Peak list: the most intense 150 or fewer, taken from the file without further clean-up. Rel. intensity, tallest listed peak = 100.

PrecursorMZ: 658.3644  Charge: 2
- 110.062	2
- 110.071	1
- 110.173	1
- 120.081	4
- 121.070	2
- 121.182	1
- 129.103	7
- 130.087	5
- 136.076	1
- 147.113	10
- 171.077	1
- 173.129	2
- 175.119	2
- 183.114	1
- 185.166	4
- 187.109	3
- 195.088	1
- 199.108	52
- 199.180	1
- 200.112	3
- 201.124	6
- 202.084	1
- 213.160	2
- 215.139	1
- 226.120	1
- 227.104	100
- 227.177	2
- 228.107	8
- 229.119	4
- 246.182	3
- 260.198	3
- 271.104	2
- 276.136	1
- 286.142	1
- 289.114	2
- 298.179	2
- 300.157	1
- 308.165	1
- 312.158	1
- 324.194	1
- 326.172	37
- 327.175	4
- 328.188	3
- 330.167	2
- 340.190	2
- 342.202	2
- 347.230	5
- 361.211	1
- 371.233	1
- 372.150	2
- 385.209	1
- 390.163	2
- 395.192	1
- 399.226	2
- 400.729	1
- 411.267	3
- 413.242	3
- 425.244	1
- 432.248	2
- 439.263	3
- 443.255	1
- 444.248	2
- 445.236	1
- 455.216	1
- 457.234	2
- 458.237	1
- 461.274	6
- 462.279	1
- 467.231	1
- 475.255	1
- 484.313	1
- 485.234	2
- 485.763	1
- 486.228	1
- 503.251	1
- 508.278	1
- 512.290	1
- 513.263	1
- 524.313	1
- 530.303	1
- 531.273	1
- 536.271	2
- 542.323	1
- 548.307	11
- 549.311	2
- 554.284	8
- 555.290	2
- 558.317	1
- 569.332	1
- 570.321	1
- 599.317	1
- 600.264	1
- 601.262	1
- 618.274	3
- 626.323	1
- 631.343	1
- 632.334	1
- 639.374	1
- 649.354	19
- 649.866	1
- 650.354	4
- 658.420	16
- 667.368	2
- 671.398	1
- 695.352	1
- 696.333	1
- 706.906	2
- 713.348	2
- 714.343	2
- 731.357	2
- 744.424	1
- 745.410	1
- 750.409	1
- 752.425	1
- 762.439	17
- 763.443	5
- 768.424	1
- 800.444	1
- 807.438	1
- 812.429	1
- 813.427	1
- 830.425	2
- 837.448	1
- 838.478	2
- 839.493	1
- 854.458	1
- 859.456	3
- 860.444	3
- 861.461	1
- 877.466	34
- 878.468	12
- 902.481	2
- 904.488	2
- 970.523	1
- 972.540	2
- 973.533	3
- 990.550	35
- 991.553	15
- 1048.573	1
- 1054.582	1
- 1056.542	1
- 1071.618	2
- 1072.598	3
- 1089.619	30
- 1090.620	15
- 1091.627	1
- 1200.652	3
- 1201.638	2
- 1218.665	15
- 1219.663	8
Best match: PEVLDLTSNSLK
Estimated confidence: 0.99
Modifications: none | Chemical formula: C57H98N14O21 | Mass error: +8.5 ppm | Share of listed intensity explained: 81% | Order not fixed by the main ion series: none
Explained peaks:
129.103,y1-18
130.087,y1-17
147.113,y1
173.129,int. SL-28
183.114,int. SL-18
185.166,int. VL-28
199.108,a2
200.112,a2 iso1
201.124,int. SL
202.084,int. SN
213.160,int. VL
215.139,int. LT
227.104,b2
228.107,b2 iso1
229.119,int. EV
260.198,y2
271.104,int. SNS-18
289.114,int. SNS
298.179,a3
308.165,b3-18
312.158,int. DLT-18
324.194,int. EVL-18
326.172,b3
327.175,b3 iso1
328.188,int. VLD
330.167,int. DLT
342.202,int. EVL
347.230,y3
390.163,int. TSNS
443.255,int. LDLT
444.248,y4-17
457.234,int. EVLD
458.237,int. EVLD iso1
461.274,y4
462.279,y4 iso1
536.271,b5-18
548.307,y5
549.311,y5 iso1
554.284,b5
555.290,b5 iso1
631.343,y6-18
632.334,y6-17
639.374,a6
649.354,y6
650.354,y6 iso1
667.368,b6
744.424,y7-18
745.410,y7-17
750.409,b7-18
762.439,y7
763.443,y7 iso1
768.424,b7
859.456,y8-18
860.444,y8-17
877.466,y8
878.468,y8 iso1
972.540,y9-18
990.550,y9
991.553,y9 iso1
1071.618,y10-18
1072.598,y10-17
1089.619,y10
1090.620,y10 iso1
1091.627,y10 iso2
1200.652,y11-18
1201.638,y11-17
1218.665,y11
1219.663,y11 iso1

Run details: The sample under study is from Homo sapiens. Recorded for this sample: material: integrin adhesion complexes from keratinocytes; time: 72 h culture; extract: DTBP-crosslinked integrin adhesion complex isolation, in-gel trypsin digestion. The proteins were cleaved with trypsin. Mass spectrometer: Q Exactive HF.